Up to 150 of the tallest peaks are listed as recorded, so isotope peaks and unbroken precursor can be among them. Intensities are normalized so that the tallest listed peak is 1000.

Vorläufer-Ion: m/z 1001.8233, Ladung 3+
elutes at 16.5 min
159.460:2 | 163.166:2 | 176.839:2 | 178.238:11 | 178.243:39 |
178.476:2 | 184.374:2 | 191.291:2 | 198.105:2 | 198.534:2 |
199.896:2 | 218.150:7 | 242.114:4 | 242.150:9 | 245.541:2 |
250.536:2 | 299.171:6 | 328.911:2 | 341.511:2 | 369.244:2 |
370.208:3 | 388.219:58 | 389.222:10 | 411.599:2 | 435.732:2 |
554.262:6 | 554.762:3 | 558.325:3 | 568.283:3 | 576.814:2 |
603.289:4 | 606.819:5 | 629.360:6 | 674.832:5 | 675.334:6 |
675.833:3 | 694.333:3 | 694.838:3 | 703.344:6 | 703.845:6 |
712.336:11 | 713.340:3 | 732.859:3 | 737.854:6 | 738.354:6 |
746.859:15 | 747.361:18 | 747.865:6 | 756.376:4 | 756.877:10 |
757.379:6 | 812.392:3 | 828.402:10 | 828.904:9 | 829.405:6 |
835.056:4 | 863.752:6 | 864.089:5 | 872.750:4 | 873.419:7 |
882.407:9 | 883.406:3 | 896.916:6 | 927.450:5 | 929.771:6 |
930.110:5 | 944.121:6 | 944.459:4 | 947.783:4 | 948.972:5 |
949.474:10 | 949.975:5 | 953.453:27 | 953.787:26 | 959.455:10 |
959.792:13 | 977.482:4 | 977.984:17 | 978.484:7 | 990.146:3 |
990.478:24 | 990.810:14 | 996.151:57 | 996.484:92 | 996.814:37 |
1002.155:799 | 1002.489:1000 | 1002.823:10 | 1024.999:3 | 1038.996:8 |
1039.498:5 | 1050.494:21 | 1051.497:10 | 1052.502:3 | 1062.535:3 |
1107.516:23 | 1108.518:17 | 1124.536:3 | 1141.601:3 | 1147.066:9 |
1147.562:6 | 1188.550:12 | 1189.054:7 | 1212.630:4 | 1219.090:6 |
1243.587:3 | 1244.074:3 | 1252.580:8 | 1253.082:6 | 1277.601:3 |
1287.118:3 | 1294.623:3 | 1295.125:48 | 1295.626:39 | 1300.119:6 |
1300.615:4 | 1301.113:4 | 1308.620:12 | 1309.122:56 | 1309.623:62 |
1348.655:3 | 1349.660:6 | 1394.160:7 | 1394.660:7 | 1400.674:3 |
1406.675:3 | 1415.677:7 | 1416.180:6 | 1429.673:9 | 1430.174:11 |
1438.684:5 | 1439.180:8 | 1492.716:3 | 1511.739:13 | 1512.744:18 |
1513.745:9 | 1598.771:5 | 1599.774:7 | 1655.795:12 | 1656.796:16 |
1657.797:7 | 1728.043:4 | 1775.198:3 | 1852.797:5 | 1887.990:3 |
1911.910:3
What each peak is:
  218.150 y2
  242.114 int AGP(ox)
  242.150 int AGL
  299.171 int GP(ox)K
  370.208 y4-H2O
  388.219 y4
  389.222 y4 13C
  554.262 b13++
  554.762 b13++ 13C
  558.325 y6
  568.283 b6
  606.819 y13++
  629.360 y7
  674.832 b15++
  675.334 b15++ 13C
  675.833 b15++ 13C2
  703.344 b16++
  703.845 b16++ 13C
  712.336 b8
  713.340 b8 13C
  737.854 b17-H2O++
  738.354 b17-H2O++ 13C
  746.859 b17++
  747.361 b17++ 13C
  747.865 b17++ 13C2
  756.376 y16++
  828.402 y18++
  828.904 y18++ 13C
  829.405 y18++ 13C2
  882.407 b10
  883.406 b10 13C
  948.972 y20++
  949.474 y20++ 13C
  949.975 y20++ 13C2
  977.482 y21++
  996.151 prec-NH3+++
  996.484 prec-NH3+++ 13C
  996.814 prec-NH3+++ 13C2
  1050.494 b12
  1051.497 b12 13C
  1052.502 b12 13C2
  1107.516 b13
  1108.518 b13 13C
  1141.601 y12
  1212.630 y13
  1300.119 b29-NH3++
  1300.615 b29-NH3++ 13C
  1301.113 b29-NH3++ 13C2
  1308.620 b29++
  1348.655 b15
  1492.716 b17
  1511.739 y16
  1512.744 y16 13C
  1513.745 y16 13C2
  1598.771 y17
  1599.774 y17 13C
  1655.795 y18
  1656.796 y18 13C
  1657.797 y18 13C2
Peptide matches:
1) GPAGERGSP(ox)GPAGP(ox)KGSP(ox)GEAGRP(ox)GEAGLP(ox)GAK | 40%
2) something unlisted | 60%
Precursor neutral mass: 3002.448 Da

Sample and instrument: Sample species: Homo sapiens. Conditions of this sample: material: post mortem brain cortex. The proteins had been digested by trypsin. Peptides were fragmented with HCD and the spectra were recorded on Orbitrap Fusion Lumos.